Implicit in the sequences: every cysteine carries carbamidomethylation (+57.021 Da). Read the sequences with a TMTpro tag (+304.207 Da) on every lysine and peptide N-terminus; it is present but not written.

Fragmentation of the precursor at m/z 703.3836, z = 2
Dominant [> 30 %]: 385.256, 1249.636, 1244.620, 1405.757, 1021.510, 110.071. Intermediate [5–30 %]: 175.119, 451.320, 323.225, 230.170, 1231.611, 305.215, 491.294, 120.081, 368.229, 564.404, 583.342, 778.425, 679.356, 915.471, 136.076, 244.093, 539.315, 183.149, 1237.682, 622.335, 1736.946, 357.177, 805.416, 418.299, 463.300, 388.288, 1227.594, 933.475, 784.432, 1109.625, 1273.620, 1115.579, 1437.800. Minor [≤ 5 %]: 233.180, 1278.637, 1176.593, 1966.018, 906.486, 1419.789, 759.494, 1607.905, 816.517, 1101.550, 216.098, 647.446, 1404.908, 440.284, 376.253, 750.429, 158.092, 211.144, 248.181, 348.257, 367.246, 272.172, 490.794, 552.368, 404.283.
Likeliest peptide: WMGVQDPIR
Certainty: confident, 99%
Other possibilities: n/a
PTMs: only the fixed ones | Monoisotopic mass: 1404.7508 Da | Error: +1.3 ppm | Explained intensity: 40% | Backbone bonds with an ion: 7 of 8 | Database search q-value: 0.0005 | From protein: Ceramide synthase 4 (Cers4, A0ABK0LSK3) | Position in protein: 86-94 | Residues the ladder does not order: P7-I8
Peak identities: y1-NH3 158.092 | y1 175.119 | whole tag 305.215 | y3-H2O 367.246 | y3-NH3 368.229 | y3 385.256 | a1 463.300 | b1 491.294 | b2 622.335 | b3 679.356 | a4 750.429 | b4 778.425 | y7 784.432 | b5 906.486 | y8 915.471 | b6 1021.510 | parent 1405.757

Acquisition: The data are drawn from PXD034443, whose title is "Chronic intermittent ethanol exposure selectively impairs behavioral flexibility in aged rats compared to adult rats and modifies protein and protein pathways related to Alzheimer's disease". Species: Rattus norvegicus. Proteolysis: trypsin. For these measurements the instrument was Q Exactive HF.